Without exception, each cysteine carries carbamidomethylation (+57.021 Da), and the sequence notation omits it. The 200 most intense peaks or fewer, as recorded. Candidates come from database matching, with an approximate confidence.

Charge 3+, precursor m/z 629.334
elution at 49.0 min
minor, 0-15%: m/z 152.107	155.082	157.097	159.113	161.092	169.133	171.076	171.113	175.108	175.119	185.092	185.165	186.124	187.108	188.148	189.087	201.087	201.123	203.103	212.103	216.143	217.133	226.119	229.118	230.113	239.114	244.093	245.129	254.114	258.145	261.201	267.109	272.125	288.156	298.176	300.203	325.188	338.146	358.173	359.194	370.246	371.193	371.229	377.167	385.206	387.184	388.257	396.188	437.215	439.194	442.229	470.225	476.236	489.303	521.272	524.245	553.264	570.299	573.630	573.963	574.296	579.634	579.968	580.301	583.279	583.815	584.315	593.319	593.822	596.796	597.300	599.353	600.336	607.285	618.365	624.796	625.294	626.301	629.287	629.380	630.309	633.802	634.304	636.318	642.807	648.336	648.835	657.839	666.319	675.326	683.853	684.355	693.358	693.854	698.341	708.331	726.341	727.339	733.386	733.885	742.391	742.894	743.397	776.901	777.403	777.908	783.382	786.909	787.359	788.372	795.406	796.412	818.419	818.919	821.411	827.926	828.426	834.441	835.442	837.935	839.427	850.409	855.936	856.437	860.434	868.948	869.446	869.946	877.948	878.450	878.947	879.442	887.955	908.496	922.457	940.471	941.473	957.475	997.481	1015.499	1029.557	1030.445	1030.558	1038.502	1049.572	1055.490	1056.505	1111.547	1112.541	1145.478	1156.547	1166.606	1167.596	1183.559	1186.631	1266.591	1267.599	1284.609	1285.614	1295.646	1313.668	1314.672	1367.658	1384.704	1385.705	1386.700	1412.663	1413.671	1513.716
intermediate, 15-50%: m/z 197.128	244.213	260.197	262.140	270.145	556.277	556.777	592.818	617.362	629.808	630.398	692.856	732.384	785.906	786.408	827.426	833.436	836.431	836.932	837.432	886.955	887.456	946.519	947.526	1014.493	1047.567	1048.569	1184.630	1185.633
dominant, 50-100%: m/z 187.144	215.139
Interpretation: ITTSVAEHTLTDQTQIK
Estimated confidence: almost certain
Modifications: none; Calculated monoisotopic mass: 1884.9793 Da; Explained intensity: 66%; Bond coverage: 15 of 16; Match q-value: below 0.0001; Protein: 3',5'-bisphosphate nucleotidase (EHI_193350, C4M4T9); Position in protein: 20-36; Organism: Entamoeba histolytica; Precursor neutral mass: 1884.980 Da
Matched peaks: y2 (260.197); y3 (388.257); y4 (489.303); y5 (617.362); y6 (732.384); y7 (833.436); y8 (946.519); y9 (1047.567); y10 (1184.630); y10 2+ (592.818); y11 (1313.668); y12 (1384.704); y12 2+ (692.856); y13 2+ (742.391); y14 2+ (785.906); y15 2+ (836.431); y16 2+ (886.955); b2 (215.139); b8 (839.427); b9 (940.471); y3-H2O (370.246); y3-NH3 (371.229); y5-H2O (599.353); y5-NH3 (600.336); y9-H2O (1029.557); y10-H2O (1166.606); y10-NH3 (1167.596); y10-H2O 2+ (583.815); y11-H2O (1295.646); y11-H2O 2+ (648.336); y12-H2O 2+ (683.853); y14-H2O 2+ (776.901); y15-H2O 2+ (827.426); y16-H2O 2+ (877.948); b2-H2O (197.128); b3-H2O (298.176); b4-H2O (385.206); b8-H2O (821.411); b9-H2O (922.457); a2 (187.144); SV-CO internal (159.113); TS-CO internal (161.092); TS-H2O internal (171.076); VA internal (171.113); TT-CO internal (175.108); TT-H2O internal (185.092); SV internal (187.108); TS internal (189.087); AE internal (201.087); TT internal (203.103); QT-H2O internal (212.103); QT internal (230.113); HT internal (239.114); DQ internal (244.093); SVA internal (258.145); EH internal (267.109); TSV-H2O internal (270.145); TSV internal (288.156); AEH internal (338.146); QTQ internal (358.173); TSVA internal (359.194); SVAE internal (387.184); VAEH internal (437.215); AEHT internal (439.194); a2 isotope (188.148); b2 isotope (216.143); y2 isotope (261.201); y10-H2O 2+ isotope (584.315); y10 2+ isotope (593.319); y10 2+ 2nd isotope (593.822); y5 isotope (618.365); y11-H2O 2+ isotope (648.835); y12-H2O 2+ isotope (684.355); y12 2+ isotope (693.358); y12 2+ 2nd isotope (693.854); y6 isotope (733.386); y13 2+ isotope (742.894); y13 2+ 2nd isotope (743.397); y14-H2O 2+ isotope (777.403); y14-H2O 2+ 2nd isotope (777.908); y14 2+ isotope (786.408); y14 2+ 2nd isotope (786.909); y15-H2O 2+ isotope (827.926); y15-H2O 2+ 2nd isotope (828.426); y7 isotope (834.441); y7 2nd isotope (835.442); y15 2+ isotope (836.932); y15 2+ 2nd isotope (837.432); y15 2+ 3rd isotope (837.935); y16-H2O 2+ isotope (878.450); y16-H2O 2+ 2nd isotope (878.947); y16-H2O 2+ 3rd isotope (879.442); y16 2+ isotope (887.456); y16 2+ 2nd isotope (887.955); b9 isotope (941.473); y8 isotope (947.526); y9-H2O isotope (1030.558); y9 isotope (1048.569); y9 2nd isotope (1049.572); y10 isotope (1185.633); y10 2nd isotope (1186.631); y11 isotope (1314.672); y12 isotope (1385.705); y12 2nd isotope (1386.700)

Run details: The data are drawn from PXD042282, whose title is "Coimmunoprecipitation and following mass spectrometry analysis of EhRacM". The sample material stems from Entamoeba histolytica HM-1:IMSS. The digest was prepared with trypsin. The mass spectrometer used for acquisition was Orbitrap Fusion Lumos.